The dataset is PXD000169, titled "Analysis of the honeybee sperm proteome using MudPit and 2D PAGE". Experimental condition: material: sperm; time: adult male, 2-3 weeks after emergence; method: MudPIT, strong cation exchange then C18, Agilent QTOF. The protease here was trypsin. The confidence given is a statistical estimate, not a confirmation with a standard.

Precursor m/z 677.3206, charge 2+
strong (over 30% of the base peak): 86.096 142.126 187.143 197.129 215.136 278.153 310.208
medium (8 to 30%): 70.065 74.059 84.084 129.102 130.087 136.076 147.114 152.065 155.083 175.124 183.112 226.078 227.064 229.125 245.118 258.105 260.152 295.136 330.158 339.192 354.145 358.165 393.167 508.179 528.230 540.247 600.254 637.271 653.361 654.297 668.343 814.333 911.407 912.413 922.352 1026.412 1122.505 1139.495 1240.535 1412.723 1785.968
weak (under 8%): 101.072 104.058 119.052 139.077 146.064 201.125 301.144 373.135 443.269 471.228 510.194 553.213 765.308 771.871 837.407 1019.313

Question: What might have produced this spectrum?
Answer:
1. ITLDEQNFDMK	very strong, 99%

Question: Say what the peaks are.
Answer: 147.114 [y1 +K] | 278.153 [y2 +M] | 393.167 [y3 +D] | 540.247 [y4 +F] | 654.297 [y5 +N] | 911.407 [y7 +EQ] | 1026.412 [y8 +D] | 1139.495 [y9 +L] | 1240.535 [y10 +T] | 215.136 [b2 +IT] | 129.102 [y1-H2O] | 130.087 [y1-NH3] | 637.271 [y5-NH3] | 765.308 [y6-NH3] | 1122.505 [y9-NH3] | 197.129 [b2-H2O] | 310.208 [b3-H2O] | 187.143 [a2] | 258.105 [internal EQ] | 358.165 [internal LDE] | 373.135 [internal DEQ] | 508.179 [internal NFDM] | 74.059 [Imm-T] | 86.096 [Imm-L/I] | 101.072 [Imm-Q]

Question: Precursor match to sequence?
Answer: Expected m/z 677.3214; deviation -1.2 ppm.

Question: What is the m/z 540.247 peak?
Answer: The peak at m/z 540.247 is assigned to y4, which represents the last 4 residues (FDMK), charge 1+.

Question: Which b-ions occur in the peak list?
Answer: b2.